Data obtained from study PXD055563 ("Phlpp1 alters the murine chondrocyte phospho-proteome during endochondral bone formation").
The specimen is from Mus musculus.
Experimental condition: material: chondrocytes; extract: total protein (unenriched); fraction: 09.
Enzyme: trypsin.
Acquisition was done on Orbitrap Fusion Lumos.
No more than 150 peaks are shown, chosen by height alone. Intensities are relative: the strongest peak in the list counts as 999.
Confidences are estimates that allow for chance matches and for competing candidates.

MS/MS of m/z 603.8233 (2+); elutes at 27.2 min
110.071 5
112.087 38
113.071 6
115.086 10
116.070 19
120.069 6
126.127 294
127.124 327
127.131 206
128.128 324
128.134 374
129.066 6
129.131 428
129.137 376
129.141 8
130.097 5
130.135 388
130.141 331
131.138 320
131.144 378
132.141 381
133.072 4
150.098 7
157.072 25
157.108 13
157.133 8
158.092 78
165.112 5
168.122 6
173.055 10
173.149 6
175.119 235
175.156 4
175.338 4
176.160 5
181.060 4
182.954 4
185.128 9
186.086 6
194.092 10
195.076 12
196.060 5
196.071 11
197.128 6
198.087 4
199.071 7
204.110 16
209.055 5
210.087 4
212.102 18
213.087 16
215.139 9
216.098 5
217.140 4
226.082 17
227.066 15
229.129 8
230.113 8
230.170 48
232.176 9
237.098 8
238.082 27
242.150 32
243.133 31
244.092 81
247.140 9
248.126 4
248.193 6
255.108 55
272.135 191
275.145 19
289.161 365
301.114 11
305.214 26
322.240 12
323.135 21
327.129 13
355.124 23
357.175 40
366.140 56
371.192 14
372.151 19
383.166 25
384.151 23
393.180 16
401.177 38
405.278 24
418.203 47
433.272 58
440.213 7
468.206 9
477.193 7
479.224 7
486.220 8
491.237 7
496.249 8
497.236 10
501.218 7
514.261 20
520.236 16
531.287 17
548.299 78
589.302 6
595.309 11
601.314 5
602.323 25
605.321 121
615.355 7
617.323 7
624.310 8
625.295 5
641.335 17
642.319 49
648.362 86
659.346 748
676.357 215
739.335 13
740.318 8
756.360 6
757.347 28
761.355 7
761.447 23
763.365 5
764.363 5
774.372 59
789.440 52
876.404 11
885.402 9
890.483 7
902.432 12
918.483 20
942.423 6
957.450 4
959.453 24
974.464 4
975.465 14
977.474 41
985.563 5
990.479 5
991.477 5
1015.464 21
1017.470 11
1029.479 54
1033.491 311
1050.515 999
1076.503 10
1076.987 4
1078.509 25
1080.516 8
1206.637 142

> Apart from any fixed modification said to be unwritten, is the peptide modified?
Yes, a TMTpro tag on the N-terminus.

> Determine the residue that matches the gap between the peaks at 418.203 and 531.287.
A residue mass of 113.084, that of leucine or isoleucine (L/I), matches the observed gap of 113.084.

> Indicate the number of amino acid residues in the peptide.
Peptide length = 8 residues.

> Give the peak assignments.
175.119 = y1, 289.161 = y2, 418.203 = y3, 531.287 = y4, 659.346 = y6, 774.372 = y7, 433.272 = b1, 548.299 = b2, 676.357 = b4, 789.440 = b5, 918.483 = b6, 157.108 = y1-H2O, 158.092 = y1-NH3, 272.135 = y2-NH3, 401.177 = y3-NH3, 514.261 = y4-NH3, 641.335 = y6-H2O, 642.319 = y6-NH3, 756.360 = y7-H2O, 757.347 = y7-NH3, 405.278 = a1, 648.362 = a4, 761.447 = a5, 890.483 = a6, 595.309 = p-NH3^2, 1206.637 = p, 129.066 = internal-GA, 157.133 = internal-AI-CO, 173.055 = internal-DG, 185.128 = internal-AI, 215.139 = internal-IE-CO, 216.098 = internal-EN-CO, 226.082 = internal-EN-H2O, 242.150 = internal-GAI, 243.133 = internal-IE, 244.092 = internal-EN, 357.175 = internal-IEN, 371.192 = internal-GAIE, 112.087 = imm R-NH3, 305.214 = cleaved tag, 126.127 = reporter ion, 127.124 = reporter ion, 127.131 = reporter ion, 128.128 = reporter ion, 128.134 = reporter ion, 129.131 = reporter ion, 129.137 = reporter ion, 129.141 = reporter ion, 130.135 = reporter ion, 130.141 = reporter ion, 131.138 = reporter ion, 131.144 = reporter ion, 132.141 = reporter ion

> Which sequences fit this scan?
[TMTpro]-QDGAIENR
Confidence in the match: firm
Alternatives: nothing close